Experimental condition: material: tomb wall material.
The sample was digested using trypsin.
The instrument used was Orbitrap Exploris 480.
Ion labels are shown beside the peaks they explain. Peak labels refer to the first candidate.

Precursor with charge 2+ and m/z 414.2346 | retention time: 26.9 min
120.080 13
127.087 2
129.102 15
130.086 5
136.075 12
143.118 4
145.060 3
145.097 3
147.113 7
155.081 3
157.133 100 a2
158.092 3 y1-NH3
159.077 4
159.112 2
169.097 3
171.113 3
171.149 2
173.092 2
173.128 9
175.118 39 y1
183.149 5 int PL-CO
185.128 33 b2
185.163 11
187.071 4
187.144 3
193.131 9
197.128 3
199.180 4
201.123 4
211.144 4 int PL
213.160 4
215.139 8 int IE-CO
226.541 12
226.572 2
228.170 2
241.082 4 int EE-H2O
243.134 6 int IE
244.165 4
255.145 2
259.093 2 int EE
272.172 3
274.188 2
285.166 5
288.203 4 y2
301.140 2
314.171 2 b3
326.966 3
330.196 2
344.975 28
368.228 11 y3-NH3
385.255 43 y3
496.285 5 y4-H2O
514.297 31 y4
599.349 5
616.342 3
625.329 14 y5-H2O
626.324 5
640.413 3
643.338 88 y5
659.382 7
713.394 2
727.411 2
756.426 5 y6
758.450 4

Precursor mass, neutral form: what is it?
The value is 826.455 Da, the product of (m/z − 1.00728) and 2.

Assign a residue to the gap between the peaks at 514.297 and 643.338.
The gap is 129.041, which matches glutamate (E), residue mass 129.043.

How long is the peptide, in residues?
The peptide is 7 residues long.

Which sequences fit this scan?
AIEEPLR
Confidence in the match: very likely, 90%
Alternative assignments: n/a

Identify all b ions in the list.
b2 and b3.

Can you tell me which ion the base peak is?
Identity of m/z 157.133: a2 - the first 2 residues (AI), charge 1+, minus CO.